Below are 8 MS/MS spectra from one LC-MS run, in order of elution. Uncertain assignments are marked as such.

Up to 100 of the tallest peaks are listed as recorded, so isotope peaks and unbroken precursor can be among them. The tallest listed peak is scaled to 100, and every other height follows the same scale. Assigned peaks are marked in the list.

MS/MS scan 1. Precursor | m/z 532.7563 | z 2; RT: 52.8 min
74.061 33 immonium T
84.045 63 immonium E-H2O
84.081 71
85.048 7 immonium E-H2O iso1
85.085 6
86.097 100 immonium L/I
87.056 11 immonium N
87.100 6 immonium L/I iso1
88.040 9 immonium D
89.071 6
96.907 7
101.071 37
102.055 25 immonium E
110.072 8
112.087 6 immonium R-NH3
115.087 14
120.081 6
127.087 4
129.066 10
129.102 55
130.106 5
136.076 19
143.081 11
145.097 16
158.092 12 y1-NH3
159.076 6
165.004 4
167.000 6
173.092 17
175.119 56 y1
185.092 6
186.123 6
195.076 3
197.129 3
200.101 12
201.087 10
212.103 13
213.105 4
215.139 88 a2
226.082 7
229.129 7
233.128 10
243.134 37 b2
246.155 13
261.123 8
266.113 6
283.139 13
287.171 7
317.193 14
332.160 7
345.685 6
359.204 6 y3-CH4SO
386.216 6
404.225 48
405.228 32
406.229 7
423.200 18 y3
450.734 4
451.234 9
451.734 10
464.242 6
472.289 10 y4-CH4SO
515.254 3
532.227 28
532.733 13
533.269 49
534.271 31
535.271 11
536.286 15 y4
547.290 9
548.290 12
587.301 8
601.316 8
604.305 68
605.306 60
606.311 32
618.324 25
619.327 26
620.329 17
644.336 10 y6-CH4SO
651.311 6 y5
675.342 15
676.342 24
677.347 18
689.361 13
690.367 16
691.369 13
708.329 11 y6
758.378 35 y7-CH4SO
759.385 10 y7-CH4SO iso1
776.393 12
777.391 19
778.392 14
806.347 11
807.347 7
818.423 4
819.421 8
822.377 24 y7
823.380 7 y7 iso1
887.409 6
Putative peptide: LENGDITM[Oxidation]R
P(correct): 99%
Calculated monoisotopic mass: 1063.4968 Da
Explained intensity: 34%
Protein: Phycobiliprotein ApcE (Osc7112_1820, K9VFL6)
Residues: 597-605
Order taken from the database: L1-E2, T7-M8
Likely also present: KGTPYAAQTAAESAAR/3 at m/z 531.61, with 186.123 -> b2; 246.155 -> y2; 287.171 -> b3; 317.193 -> y3; 404.225 -> y4; 533.269 -> y5; 547.290 -> b5; 604.305 -> y6; 618.324 -> b6; 675.342 -> y7; 689.361 -> b7; 776.393 -> y8

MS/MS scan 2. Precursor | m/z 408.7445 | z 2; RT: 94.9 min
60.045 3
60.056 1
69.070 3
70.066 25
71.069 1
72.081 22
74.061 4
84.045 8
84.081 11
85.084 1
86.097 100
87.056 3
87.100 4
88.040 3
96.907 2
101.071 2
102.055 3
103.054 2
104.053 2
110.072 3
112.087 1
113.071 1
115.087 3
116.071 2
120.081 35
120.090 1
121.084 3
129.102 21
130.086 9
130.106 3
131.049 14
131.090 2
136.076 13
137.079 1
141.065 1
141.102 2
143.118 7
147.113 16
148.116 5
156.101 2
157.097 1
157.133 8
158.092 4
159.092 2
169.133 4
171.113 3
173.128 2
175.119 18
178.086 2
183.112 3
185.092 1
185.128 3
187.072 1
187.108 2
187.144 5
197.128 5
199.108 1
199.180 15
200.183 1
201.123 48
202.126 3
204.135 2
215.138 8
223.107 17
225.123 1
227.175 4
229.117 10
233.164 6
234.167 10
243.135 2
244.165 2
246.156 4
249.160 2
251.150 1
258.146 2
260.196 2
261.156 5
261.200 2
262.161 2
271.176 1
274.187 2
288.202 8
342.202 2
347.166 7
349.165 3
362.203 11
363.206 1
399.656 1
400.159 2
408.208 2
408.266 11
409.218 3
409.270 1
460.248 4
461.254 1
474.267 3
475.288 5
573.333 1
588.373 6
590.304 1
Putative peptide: none found

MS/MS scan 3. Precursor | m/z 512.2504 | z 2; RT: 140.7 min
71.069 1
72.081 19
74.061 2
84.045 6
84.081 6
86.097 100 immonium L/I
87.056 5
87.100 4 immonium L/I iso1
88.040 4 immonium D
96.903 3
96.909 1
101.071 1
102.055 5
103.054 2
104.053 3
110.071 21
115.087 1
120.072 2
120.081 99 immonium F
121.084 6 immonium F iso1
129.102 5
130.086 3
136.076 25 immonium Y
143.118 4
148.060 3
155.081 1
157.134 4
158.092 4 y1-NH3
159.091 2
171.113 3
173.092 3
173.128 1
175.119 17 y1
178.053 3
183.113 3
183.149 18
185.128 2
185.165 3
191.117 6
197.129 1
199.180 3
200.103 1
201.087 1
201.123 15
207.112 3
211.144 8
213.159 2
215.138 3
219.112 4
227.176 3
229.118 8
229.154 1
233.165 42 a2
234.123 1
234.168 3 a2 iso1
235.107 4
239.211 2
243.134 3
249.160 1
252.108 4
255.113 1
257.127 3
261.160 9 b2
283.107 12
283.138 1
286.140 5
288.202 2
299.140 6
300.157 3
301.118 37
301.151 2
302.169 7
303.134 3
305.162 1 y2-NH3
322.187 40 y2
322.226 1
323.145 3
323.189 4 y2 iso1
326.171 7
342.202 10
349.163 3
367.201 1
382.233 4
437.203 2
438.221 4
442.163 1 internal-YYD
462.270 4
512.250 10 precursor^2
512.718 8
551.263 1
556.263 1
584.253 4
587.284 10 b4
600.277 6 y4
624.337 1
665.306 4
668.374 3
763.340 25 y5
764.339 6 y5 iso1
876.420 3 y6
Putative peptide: FLYYDFR
P(correct): 85%
Other contenders: another sequence or form (prob. 15%)
Calculated monoisotopic mass: 1022.4862 Da
Explained intensity: 54%
Order taken from the database: none

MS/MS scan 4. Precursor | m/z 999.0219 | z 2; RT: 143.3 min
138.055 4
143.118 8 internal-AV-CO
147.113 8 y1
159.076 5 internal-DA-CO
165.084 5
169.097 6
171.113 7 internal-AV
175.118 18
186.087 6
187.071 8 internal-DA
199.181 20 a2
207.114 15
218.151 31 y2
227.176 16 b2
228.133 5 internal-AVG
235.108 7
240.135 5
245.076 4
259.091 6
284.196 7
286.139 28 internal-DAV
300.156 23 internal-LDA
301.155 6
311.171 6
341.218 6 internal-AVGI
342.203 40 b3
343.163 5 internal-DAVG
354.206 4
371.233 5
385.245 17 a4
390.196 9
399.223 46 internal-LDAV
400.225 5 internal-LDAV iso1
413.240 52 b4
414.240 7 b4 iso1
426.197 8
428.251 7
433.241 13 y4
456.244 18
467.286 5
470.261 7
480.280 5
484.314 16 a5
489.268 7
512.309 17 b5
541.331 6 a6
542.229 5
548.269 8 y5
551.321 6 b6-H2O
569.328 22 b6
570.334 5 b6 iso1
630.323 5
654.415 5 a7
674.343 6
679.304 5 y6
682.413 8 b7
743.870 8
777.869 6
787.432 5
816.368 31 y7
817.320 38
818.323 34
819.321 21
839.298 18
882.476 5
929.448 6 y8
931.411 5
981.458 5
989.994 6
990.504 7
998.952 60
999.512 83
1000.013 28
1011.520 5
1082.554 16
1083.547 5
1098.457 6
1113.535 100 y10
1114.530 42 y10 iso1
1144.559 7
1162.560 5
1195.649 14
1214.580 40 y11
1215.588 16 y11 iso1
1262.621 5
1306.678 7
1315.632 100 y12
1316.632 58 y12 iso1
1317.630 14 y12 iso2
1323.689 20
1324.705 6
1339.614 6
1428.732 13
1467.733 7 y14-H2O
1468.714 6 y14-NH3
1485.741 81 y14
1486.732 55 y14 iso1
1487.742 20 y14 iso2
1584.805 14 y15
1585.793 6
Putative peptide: LLDAVGITTPSLHMDSQAK
P(correct): 99%
Calculated monoisotopic mass: 1996.0299 Da
Explained intensity: 62%
Order taken from the database: P10-S11, S16-Q17

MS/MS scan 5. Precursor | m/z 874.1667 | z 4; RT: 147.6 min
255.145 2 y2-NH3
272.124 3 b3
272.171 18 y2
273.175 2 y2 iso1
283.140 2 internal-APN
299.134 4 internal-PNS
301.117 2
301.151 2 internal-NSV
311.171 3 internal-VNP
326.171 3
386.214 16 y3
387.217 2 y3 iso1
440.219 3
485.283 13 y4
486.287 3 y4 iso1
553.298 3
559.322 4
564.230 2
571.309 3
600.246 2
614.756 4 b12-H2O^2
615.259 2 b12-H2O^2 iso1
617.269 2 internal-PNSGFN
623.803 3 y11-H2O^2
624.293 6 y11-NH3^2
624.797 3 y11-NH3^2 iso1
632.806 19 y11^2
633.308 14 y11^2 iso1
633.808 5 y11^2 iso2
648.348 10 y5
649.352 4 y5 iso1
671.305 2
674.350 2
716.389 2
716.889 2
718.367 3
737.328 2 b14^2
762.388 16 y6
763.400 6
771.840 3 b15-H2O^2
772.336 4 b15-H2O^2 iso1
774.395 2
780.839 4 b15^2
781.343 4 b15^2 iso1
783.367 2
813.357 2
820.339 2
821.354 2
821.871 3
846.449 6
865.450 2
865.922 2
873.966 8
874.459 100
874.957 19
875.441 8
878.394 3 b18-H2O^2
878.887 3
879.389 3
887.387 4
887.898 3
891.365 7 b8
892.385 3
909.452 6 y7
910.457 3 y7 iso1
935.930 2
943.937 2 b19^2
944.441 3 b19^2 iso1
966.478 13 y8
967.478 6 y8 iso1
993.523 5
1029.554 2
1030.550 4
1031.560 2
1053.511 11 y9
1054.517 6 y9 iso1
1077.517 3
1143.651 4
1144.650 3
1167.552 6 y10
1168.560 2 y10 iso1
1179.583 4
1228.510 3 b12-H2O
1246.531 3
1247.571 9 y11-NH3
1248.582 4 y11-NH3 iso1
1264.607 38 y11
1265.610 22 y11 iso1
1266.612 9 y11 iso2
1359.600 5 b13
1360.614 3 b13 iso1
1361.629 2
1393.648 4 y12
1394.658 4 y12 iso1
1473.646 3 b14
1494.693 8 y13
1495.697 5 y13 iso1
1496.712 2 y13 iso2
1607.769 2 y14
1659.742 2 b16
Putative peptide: AAEYM[Oxidation]THAPNGSINSVGGIITEPNSGFNYVNPR
P(correct): 98%
Calculated monoisotopic mass: 3492.6368 Da
Explained intensity: 60%
Order taken from the database: A1-E3, Y4-A8, P9-I13, G17-I19, P32-R33

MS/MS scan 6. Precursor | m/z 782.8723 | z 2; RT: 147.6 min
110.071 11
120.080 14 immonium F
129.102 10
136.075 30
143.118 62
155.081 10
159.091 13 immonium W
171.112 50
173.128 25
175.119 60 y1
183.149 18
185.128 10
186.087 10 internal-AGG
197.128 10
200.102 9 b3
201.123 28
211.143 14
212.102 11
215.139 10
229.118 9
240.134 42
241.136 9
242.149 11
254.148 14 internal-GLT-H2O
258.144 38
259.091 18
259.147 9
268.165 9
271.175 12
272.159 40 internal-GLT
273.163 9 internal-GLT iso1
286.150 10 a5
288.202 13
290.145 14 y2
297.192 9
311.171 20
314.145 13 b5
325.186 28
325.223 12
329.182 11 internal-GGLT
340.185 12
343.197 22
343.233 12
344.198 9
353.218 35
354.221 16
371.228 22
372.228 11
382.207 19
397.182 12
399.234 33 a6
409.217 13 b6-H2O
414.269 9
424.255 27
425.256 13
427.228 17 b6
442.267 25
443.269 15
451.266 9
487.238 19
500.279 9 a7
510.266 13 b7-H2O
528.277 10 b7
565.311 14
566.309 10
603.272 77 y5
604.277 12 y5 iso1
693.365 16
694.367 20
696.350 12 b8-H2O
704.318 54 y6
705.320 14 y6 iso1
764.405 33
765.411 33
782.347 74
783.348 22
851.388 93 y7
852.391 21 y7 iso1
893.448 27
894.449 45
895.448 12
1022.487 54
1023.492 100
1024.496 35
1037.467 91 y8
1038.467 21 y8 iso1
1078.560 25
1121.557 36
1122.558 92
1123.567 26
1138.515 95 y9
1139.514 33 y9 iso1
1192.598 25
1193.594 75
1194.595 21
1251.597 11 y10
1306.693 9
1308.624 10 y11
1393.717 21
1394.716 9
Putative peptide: GAAGGLTWFTPSEDR
P(correct): 99%
Calculated monoisotopic mass: 1563.7318 Da
Explained intensity: 34%
Order taken from the database: G1-A3, P11-E13

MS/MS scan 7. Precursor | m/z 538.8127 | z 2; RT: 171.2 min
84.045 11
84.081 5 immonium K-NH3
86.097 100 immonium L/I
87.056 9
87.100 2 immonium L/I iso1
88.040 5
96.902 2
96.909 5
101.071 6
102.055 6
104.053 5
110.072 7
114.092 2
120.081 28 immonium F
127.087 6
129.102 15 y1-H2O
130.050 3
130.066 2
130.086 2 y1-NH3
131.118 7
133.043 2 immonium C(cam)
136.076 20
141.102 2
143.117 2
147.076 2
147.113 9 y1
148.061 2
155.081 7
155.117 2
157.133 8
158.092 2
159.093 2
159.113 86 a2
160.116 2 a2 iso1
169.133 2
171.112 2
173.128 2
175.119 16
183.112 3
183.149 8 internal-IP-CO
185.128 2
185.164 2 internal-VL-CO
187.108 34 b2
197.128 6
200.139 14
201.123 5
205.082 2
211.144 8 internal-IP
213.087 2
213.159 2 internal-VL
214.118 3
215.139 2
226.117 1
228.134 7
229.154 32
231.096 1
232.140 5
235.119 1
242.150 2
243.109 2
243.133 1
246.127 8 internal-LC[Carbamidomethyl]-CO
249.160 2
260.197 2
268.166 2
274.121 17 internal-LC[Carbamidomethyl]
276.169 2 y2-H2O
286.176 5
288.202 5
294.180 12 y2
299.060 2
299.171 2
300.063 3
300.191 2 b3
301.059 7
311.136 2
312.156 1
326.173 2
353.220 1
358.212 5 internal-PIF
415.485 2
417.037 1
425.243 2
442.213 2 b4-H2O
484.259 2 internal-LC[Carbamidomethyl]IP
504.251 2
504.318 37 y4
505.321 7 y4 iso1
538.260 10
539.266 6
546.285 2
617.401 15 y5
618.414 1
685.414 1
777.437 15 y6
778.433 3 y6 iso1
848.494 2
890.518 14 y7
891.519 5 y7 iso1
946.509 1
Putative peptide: SVLC[Carbamidomethyl]IPIFK
P(correct): 99%
Calculated monoisotopic mass: 1075.6100 Da
Explained intensity: 59%
Order taken from the database: S1-V2, P6-I7

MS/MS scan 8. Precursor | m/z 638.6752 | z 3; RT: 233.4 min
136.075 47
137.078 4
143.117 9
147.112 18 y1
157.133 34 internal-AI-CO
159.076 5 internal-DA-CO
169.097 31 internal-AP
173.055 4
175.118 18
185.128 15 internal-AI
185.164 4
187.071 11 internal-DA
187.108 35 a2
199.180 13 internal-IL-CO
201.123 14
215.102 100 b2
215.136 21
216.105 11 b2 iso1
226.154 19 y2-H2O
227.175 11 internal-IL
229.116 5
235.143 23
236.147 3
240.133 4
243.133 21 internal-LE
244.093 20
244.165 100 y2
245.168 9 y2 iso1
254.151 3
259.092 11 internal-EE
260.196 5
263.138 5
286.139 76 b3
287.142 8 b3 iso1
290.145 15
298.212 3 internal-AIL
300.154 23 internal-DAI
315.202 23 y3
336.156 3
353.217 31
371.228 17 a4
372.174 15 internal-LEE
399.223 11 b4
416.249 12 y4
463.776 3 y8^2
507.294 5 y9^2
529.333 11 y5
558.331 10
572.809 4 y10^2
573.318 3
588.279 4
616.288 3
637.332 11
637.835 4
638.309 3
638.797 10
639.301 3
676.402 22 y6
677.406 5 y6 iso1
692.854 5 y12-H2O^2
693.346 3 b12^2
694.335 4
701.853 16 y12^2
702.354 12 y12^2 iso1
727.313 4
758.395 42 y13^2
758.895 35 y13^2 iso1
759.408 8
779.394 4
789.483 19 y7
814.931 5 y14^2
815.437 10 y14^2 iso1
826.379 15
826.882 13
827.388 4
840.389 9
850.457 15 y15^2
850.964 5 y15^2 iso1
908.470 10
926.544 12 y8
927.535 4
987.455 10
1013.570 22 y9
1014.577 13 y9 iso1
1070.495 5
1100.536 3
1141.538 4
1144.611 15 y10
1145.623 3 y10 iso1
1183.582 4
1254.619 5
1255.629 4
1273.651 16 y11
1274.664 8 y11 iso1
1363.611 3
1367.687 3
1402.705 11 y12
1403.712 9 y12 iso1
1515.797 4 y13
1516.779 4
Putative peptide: VDAILEEMSHLFLTAPK
P(correct): 99%
Calculated monoisotopic mass: 1912.9968 Da
Explained intensity: 70%
Order taken from the database: V1-D2

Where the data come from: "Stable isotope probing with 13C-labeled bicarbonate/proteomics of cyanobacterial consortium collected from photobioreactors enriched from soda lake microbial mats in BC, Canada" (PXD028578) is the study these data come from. Source organism: Phormidium sp. OSCR. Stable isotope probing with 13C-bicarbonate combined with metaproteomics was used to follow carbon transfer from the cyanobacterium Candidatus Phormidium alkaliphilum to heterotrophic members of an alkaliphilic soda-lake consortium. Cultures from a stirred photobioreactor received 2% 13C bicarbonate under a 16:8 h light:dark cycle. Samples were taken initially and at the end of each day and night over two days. Experimental condition: material: cell pellet; treatment: 13C-bicarbonate (2% 13C); setting: stirred photobioreactor, 16:8 h light:dark. Digestion: trypsin. Measured on Q Exactive (HCD).